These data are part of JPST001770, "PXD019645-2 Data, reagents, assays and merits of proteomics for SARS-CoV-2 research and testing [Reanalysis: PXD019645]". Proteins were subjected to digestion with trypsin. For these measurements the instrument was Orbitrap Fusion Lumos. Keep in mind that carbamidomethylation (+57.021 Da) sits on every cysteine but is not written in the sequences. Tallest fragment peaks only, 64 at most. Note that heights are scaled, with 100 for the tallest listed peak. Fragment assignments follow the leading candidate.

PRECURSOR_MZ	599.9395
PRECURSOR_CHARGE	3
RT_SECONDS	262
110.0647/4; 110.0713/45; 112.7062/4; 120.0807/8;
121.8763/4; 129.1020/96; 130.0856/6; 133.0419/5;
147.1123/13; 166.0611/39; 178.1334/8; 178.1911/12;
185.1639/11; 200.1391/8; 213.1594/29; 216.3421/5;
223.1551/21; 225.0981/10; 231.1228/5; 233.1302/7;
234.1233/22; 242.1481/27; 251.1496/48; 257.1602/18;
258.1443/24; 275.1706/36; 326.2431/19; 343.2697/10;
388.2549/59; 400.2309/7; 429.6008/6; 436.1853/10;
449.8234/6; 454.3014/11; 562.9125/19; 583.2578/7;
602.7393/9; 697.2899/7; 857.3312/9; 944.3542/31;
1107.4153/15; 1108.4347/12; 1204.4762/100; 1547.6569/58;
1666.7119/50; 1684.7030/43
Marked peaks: 147.1123 (y1); 436.1853 (y3); 583.2578 (y4); 697.2899 (y5); 857.3312 (y6); 944.3542 (y7); 1107.4153 (y8); 1204.4762 (y9); 602.7393 (y9++); 1547.6569 (y13); 1684.7030 (y14); 251.1496 (b2); 129.1020 (y1-H2O); 130.0856 (y1-NH3); 258.1443 (y2-H2O); 1666.7119 (y14-H2O); 223.1551 (a2); 200.1391 (int(AK)); 225.0981 (int(HS)); 257.1602 (int(GAK)); 110.0713 (H immonium); 120.0807 (F immonium); 133.0419 (C(cam) immonium)
Rank 1: IHSGAKPYSCNFCEK
Posterior probability: 0.99
Formula: C77H116N22O24S2; Cleavages seen: 10 of 14; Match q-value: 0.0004; Measured neutral mass: 1796.797 Da